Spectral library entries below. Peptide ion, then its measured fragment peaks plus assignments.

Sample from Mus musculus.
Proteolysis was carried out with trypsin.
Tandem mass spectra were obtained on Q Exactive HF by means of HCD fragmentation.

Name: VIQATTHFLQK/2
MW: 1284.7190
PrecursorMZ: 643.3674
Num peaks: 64
101.07 38 immonium Q
102.06 14
110.07 19 immonium H
120.08 10 immonium F
129.10 43 y1-H2O
130.09 25 y1-NH3
136.08 25
147.11 47 y1
168.06 8
173.13 36
185.16 100 a2
200.10 16 int(QA)
201.12 14
213.16 32 b2
216.38 59
218.15 21
228.10 11
242.15 14 int(IQ)
253.17 8
257.16 8 y2-H2O
258.14 14 y2-NH3
275.17 10 y2
288.20 9
292.13 8
301.34 11
313.19 9 int(IQA)
324.12 17
341.22 20 b3
385.22 11
388.25 12 y3
500.25 8
528.29 32 y9-H2O^2+
528.78 54 y9-NH3^2+
535.33 20 y4
537.29 18 y9^2+
558.27 10
593.83 13 y10^2+
669.29 10
672.38 19 y5
690.36 8
727.89 20
773.41 21
778.40 10
782.39 10
784.38 8
791.41 14
792.41 42
799.41 16
830.90 8
842.93 31
856.93 67
874.48 25 y7
875.47 10
878.44 13
892.45 22
910.44 9
927.48 11
933.45 9
934.45 11
945.51 50 y8
961.52 10
1056.55 32 y9-NH3
1057.54 12
1073.57 33 y9
Probability correct: 0.99

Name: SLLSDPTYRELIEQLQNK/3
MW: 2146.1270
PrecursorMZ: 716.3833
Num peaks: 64
101.07 3 immonium Q
110.07 3
120.08 5
129.10 8 y1-H2O
130.09 4 y1-NH3
136.08 2 immonium Y
147.11 7 y1
173.13 100 a2
183.11 2 b2-H2O
186.12 4
199.18 3
201.12 57 b2
214.12 3
226.12 3
242.15 4 int(QL)
244.13 3 y2-NH3
256.09 3
258.11 2 int(EQ)
261.16 14 y2
269.19 2
298.14 5 int(LSD-H2O)
301.30 3
301.35 4
314.21 8 b3
316.15 3 int(LSD)
353.18 3
371.20 6 y6-H2O^2+
372.19 8 y3-NH3
389.21 6 y3
498.25 2 b5-H2O
502.30 6 y4
565.79 3
579.33 2
613.33 2 b6
630.36 5 y5
729.40 2
759.40 8 y6
779.44 2
800.44 4
806.42 9
807.93 9 y13-NH3^2+
816.44 66 y13^2+
872.48 4 y7
873.48 6
873.95 7 y14^2+
874.46 10 y14^2+ M+1
908.96 3 y15-NH3^2+
917.47 27 y15^2+
919.50 4
965.01 2 y16-H2O^2+
965.50 5 y16-NH3^2+
974.01 31 y16^2+
992.52 2
1002.53 3
1075.54 4
1130.60 3
1157.64 3
1188.61 3
1204.57 2
1243.66 3
1317.66 2
1371.72 3 b12-NH3
1445.74 4
1446.72 2
Probability correct: 0.99

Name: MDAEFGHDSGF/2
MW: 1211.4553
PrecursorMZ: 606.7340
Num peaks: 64
101.07 21
102.06 21 immonium E
104.05 100 immonium M
110.07 86 immonium H
120.08 69 immonium F
129.10 68
130.09 45
131.08 12
136.08 36
143.12 14
147.11 66
159.08 28
166.09 32 y1
171.11 14
173.09 15
173.13 10
174.06 24
185.16 23
187.07 17
195.09 28
201.07 36
201.09 15
201.12 30
216.44 89
218.15 16
219.08 42 a2
223.11 11 y2
235.12 23
237.12 51
244.17 38
247.07 100 b2
253.09 14
265.12 19
294.15 23
301.19 46
301.34 24
310.11 12 int(GHD)
318.11 30 b3
342.16 14 int(FGH)
393.22 15
422.18 15
457.18 20 int(FGHD)
468.22 14
489.26 14
507.27 48
544.22 13 y5-H2O
562.22 27 y5
578.34 70
588.32 16
619.23 27
656.32 28
657.26 19
704.85 11
716.36 45
766.31 32 y7
772.29 12
793.42 12
867.43 20
877.34 13 y8-H2O
966.38 25 y9
980.51 17
1001.49 11
1081.42 15 y10
1174.58 13
Probability correct: 0.99

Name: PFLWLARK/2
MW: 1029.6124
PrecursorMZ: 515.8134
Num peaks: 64
102.06 7
103.02 5
104.05 18
110.07 15
120.08 76 immonium F
129.10 30 y1-H2O
130.09 20 y1-NH3
136.08 100
143.12 11
147.11 37 y1
149.08 7
185.17 9
200.14 6
201.12 8
211.12 11
213.09 7
213.16 6
215.14 7
217.13 58 a2
228.15 6
233.16 20
243.13 7
245.13 49 b2
251.15 5
260.11 5
261.16 6
262.14 25
283.14 38
301.31 9
301.35 7
311.14 6
311.17 9
316.11 11
329.15 18
343.16 9
358.21 10 b3
374.25 7 y3
375.22 10
444.27 13
472.27 36
487.24 10
487.34 16 y4
490.26 14
545.32 9
560.34 13
593.38 11
605.30 11
619.29 13
658.40 9
666.35 5
673.42 50 y5
684.35 7
690.33 26
713.37 9
717.38 8
718.38 24
719.38 27
741.37 28
786.50 50 y6
819.40 6
831.45 5
865.45 6
866.45 15
933.57 23 y7
Probability correct: 0.99